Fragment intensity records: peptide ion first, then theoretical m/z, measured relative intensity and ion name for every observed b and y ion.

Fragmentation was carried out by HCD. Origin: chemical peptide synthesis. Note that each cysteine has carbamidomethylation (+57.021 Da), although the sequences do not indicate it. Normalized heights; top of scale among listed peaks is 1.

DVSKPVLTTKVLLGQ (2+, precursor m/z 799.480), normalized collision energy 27
{147.076, 0.188} y1
{204.098, 0.188} y2
{215.103, 0.125} b2
{302.135, 0.125} b3
{317.182, 0.188} y3
{430.230, 0.125} b4
{584.850, 0.188} b11++
{626.351, 0.125} b6
{641.392, 0.250} b12++
{648.916, 0.188} y12++
{657.429, 0.062} y6
{692.432, 0.188} y13++
{697.935, 0.375} b13++
{726.445, 0.188} b14++
{741.966, 0.125} y14++
{758.477, 0.062} y7
{840.483, 0.062} b8
{859.525, 0.188} y8
{941.530, 0.062} b9
{972.609, 0.125} y9
{1168.730, 1.000} y11
{1281.778, 0.125} b12

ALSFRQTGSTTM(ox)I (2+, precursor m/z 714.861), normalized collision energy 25
{132.102, 0.022} y1
{185.128, 0.189} b2
{272.160, 0.078} b3
{279.137, 1.000} y2
{380.185, 0.400} y3
{474.749, 0.033} b9++
{481.233, 0.133} y4
{525.272, 0.033} b10++
{568.265, 0.067} y5
{575.330, 0.089} b5
{575.796, 0.122} b11++
{579.285, 0.033} y10++
{622.801, 0.211} y11++
{625.286, 0.122} y6
{649.314, 0.267} b12++
{679.343, 0.022} y12++
{703.389, 0.156} b6
{726.334, 0.067} y7
{804.436, 0.233} b7
{854.392, 0.022} y8
{861.458, 0.189} b8
{948.490, 0.200} b9
{1010.494, 0.056} y9
{1049.537, 0.289} b10
{1150.585, 0.433} b11
{1157.562, 0.033} y10
{1244.594, 0.133} y11
{1297.620, 0.056} b12

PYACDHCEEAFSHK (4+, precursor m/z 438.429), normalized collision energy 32
{142.589, 0.020} y2++
{147.113, 0.190} y1
{186.106, 0.070} y3++
{259.640, 0.150} y4++
{261.123, 0.400} b2
{284.172, 0.450} y2
{295.158, 0.060} y5++
{332.160, 0.150} b3
{371.204, 1.000} y3
{372.642, 0.160} b6++
{452.657, 0.540} b7++
{517.179, 0.910} b8++
{518.272, 0.740} y4
{572.746, 0.050} y9++
{581.700, 0.550} b9++
{589.309, 0.380} y5
{607.218, 0.060} b5
{617.219, 0.120} b10++
{630.259, 0.080} y10++
{710.274, 0.260} y11++
{718.352, 0.080} y6
{744.277, 0.200} b6
{745.793, 0.300} y12++
{847.394, 0.020} y7
{1007.425, 0.070} y8
{1033.350, 0.030} b8

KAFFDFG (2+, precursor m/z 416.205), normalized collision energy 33
{200.139, 0.130} b2
{223.108, 0.460} y2
{347.208, 0.400} b3
{494.276, 0.300} b4
{609.303, 1.000} b5
{756.372, 0.040} b6